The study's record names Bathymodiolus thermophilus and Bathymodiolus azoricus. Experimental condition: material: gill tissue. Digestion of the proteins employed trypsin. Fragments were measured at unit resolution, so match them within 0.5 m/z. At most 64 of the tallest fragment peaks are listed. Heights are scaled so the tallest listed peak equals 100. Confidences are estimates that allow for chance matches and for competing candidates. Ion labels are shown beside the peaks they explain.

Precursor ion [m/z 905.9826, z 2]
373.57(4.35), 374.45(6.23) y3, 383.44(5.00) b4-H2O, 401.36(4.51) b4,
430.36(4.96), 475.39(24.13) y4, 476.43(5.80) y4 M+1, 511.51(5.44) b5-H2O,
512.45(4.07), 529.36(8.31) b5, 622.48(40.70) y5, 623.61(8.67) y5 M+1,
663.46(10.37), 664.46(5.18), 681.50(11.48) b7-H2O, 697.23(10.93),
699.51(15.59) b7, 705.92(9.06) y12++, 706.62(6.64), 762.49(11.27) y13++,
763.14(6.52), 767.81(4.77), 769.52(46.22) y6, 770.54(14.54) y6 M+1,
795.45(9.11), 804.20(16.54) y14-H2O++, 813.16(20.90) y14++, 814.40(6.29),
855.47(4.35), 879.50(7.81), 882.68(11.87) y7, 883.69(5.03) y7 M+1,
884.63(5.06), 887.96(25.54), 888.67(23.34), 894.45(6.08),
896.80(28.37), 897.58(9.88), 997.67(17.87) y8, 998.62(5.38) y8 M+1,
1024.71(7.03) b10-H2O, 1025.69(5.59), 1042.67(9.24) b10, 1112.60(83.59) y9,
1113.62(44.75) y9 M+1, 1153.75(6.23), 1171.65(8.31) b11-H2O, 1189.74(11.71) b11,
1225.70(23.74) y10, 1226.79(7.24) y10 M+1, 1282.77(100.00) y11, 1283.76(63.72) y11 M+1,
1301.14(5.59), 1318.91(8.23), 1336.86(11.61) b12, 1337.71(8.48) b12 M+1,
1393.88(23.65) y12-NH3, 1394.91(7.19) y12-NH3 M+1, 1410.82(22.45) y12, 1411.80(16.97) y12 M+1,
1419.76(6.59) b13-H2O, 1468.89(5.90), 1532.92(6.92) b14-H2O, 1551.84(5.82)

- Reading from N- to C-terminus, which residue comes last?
  Lysine, written K.

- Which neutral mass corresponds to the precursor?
  The neutral mass is 1809.951 Da, from (m/z − 1.00728) × 2.

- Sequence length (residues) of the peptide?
  Residues: 16.

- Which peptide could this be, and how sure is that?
  1) VSTLQGIDDIFFTLNK [99%]

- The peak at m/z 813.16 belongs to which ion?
  The signal at m/z 813.16 is annotated y14++: the last 14 residues (TLQGIDDIFFTLNK), charge 2+.

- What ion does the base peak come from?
  m/z 1282.77 corresponds to y11, i.e. the last 11 residues (GIDDIFFTLNK), charge 1+.

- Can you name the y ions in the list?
  y3, y4, y5, y6, y7, y8, y9, y10, y11, y12, y13 and y14.

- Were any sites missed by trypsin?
  Missed cleavages: none.